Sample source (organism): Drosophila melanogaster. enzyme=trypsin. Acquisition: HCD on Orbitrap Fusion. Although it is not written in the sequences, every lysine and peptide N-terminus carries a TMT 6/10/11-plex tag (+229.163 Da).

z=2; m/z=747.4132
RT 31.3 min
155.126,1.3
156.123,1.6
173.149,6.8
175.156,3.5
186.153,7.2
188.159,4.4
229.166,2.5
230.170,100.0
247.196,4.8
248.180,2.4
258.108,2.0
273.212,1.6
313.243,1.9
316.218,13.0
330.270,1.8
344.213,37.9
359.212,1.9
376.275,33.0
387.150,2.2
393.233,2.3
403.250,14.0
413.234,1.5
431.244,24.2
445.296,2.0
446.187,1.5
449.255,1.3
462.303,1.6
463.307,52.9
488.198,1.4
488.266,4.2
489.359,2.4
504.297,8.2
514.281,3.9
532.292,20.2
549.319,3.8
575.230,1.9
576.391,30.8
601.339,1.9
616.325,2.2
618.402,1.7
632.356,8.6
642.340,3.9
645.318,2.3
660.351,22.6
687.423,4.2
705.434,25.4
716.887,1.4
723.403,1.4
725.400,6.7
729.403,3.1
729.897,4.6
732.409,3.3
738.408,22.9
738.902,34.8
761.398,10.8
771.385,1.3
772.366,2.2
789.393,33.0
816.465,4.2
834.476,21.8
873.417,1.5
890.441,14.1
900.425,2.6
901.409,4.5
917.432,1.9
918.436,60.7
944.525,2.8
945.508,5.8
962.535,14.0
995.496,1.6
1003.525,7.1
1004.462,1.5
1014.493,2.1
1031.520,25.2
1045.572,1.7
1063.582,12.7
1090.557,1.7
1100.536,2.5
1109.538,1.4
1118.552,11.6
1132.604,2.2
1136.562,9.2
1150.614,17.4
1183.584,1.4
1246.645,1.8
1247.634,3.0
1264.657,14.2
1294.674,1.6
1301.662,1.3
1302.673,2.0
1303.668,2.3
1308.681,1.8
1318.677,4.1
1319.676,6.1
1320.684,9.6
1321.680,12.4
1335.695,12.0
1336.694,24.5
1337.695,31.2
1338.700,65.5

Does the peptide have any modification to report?
No, nothing to report.

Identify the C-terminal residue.
K, that is, lysine.

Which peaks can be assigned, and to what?
376.275 (y1); 463.307 (y2); 576.391 (y3); 705.434 (y4); 834.476 (y5); 962.535 (y6); 1063.582 (y7); 1150.614 (y8); 344.213 (b1); 431.244 (b2); 532.292 (b3); 660.351 (b4); 789.393 (b5); 918.436 (b6); 1031.520 (b7); 1118.552 (b8); 445.296 (y2-H2O); 687.423 (y4-H2O); 816.465 (y5-H2O); 944.525 (y6-H2O); 945.508 (y6-NH3); 1045.572 (y7-H2O); 1132.604 (y8-H2O); 413.234 (b2-H2O); 514.281 (b3-H2O); 642.340 (b4-H2O); 771.385 (b5-H2O); 772.366 (b5-NH3); 900.425 (b6-H2O); 901.409 (b6-NH3); 1014.493 (b7-NH3); 1100.536 (b8-H2O); 316.218 (a1); 403.250 (a2); 504.297 (a3); 632.356 (a4); 761.398 (a5); 890.441 (a6); 1003.525 (a7); 1090.557 (a8); 738.408 (precursor-H2O 2+); 738.902 (precursor-NH3 2+); 258.108 (internal QE); 387.150 (internal QEE); 446.187 (internal STQE); 488.198 (internal TQEE); 230.170 (whole tag)

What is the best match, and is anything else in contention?
NSTQEEISK
How sure: almost certain

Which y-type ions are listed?
y1, y2, y3, y4, y5, y6, y7 and y8.

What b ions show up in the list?
b1, b2, b3, b4, b5, b6, b7 and b8.